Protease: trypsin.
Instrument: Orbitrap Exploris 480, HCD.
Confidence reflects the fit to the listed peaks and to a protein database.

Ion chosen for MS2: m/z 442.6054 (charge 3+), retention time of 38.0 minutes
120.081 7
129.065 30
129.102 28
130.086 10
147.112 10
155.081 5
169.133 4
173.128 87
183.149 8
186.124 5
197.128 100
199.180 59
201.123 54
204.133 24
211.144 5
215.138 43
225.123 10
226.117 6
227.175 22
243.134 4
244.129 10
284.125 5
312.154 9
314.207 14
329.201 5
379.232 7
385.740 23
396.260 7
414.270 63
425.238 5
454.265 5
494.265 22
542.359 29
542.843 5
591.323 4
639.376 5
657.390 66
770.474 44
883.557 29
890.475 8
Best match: EISLLIDKPIGK
Chance of being right: 0.99
Formula: C61H108N14O18
Monoisotopic mass: 1324.7966 Da
Cleavages seen: 8 of 11
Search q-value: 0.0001
Neutral mass: 1324.794 Da
Matched peaks:
120.081 7 ?
129.065 30 ?
129.102 28 y1-H2O
130.086 10 y1-NH3
147.112 10 y1
155.081 5 ?
169.133 4 ?
173.128 87 int. IS-CO
183.149 8 int. PI-CO
186.124 5 y2-H2O
197.128 100 ?
199.180 59 int. LL-CO
201.123 54 int. IS
204.133 24 y2
211.144 5 int. PI
215.138 43 a2
225.123 10 b2-H2O
226.117 6 ?
227.175 22 int. LL
243.134 4 b2
244.129 10 int. DK
284.125 5 ?
312.154 9 b3-H2O
314.207 14 int. ISL
329.201 5 y6(2+)
379.232 7 ?
385.740 23 y7(2+)
396.260 7 y4-H2O
414.270 63 y4
425.238 5 b4-H2O
454.265 5 int. IDKP
494.265 22 ?
542.359 29 y5
542.843 5 ?
591.323 4 ?
639.376 5 y6-H2O
657.390 66 y6
770.474 44 y7
883.557 29 y8
890.475 8 ?